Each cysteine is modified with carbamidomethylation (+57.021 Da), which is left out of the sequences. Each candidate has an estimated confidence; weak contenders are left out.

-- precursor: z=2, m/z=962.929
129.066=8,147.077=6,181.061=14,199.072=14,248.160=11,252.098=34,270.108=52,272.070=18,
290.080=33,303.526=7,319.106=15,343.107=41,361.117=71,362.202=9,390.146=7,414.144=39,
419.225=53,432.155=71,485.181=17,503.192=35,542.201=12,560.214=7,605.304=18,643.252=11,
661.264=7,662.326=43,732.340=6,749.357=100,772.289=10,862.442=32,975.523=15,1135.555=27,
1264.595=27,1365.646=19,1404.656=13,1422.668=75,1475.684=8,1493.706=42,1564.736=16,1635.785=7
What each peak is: 129.07 = int AG; 248.16 = y2; 272.07 = b2-H2O; 290.08 = b2; 343.11 = b3-H2O; 361.12 = b3; 362.20 = y3; 414.14 = b4-H2O; 419.23 = y4; 432.16 = b4; 485.18 = b5-H2O; 503.19 = b5; 542.20 = b6-H2O; 560.21 = b6; 605.30 = y5; 643.25 = b7-H2O; 661.26 = b7; 662.33 = y6; 749.36 = y7; 772.29 = b8-H2O; 862.44 = y8; 975.52 = y9; 1135.56 = y10; 1264.60 = y11; 1365.65 = y12; 1404.66 = y13-H2O; 1422.67 = y13; 1475.68 = y14-H2O; 1493.71 = y14; 1564.74 = y15; 1635.79 = y16
Potential peptides:
1) [+42.0106]-SCAAAGTECLISGWGNTK	moderate, 80%

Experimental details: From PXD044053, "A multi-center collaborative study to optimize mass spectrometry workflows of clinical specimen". The analysed material came from Homo sapiens. The sample was digested using trypsin. Ion dissociation was performed by HCD.